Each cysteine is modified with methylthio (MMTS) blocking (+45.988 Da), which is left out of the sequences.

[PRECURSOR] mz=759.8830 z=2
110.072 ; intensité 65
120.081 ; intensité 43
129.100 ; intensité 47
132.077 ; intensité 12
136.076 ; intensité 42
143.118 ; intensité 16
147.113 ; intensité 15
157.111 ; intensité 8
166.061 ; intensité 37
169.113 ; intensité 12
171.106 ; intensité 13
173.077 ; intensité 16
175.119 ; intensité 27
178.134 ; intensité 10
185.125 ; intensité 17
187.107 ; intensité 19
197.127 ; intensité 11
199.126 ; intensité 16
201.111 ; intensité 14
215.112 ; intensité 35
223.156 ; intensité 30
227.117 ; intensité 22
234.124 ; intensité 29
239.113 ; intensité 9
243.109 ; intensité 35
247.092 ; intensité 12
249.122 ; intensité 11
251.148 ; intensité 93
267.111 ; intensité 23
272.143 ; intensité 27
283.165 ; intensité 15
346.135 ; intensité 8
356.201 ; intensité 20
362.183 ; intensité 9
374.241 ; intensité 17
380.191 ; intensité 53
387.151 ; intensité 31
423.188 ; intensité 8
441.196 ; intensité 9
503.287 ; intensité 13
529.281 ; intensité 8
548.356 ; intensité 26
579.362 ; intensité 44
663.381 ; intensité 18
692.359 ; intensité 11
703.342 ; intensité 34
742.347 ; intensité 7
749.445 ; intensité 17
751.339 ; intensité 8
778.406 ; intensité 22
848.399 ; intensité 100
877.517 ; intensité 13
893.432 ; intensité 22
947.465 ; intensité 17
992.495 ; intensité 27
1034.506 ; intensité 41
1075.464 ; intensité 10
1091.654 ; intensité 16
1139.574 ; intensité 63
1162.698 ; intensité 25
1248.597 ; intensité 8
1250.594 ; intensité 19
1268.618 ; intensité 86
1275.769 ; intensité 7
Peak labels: 175.12 (y1+), 548.36 (y4+), 663.38 (y5+), 778.41 (y6+), 893.43 (y7+), 992.50 (y8+), 1139.57 (y9+), 1268.62 (y10+), 703.34 (y11++), 251.15 (b2+), 380.19 (b3+), 1250.59 (y10-H2O+), 362.18 (b3-H2O+), 223.16 (a2+), 374.24 (internal LFI), 110.07 (imm(H)), 120.08 (imm(F))
Peptide call: LHEFVDDDLFIR (confidence 99%)
Modified residues: none
Calculated mass: 1517.7514 Da
Precursor mass error: +0.0 ppm
Intensity explained: 41%
Bond coverage: 9 of 11
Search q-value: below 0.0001
Neutral mass: 1517.751 Da

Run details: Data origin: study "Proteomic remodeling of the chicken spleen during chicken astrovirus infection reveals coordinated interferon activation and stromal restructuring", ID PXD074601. Biological source: Gallus gallus. Sample details: strain: specific-pathogen-free White Leghorn; material: spleen; time: 4 days post-infection. Proteins were proteolysed with trypsin. Recorded on Q Exactive.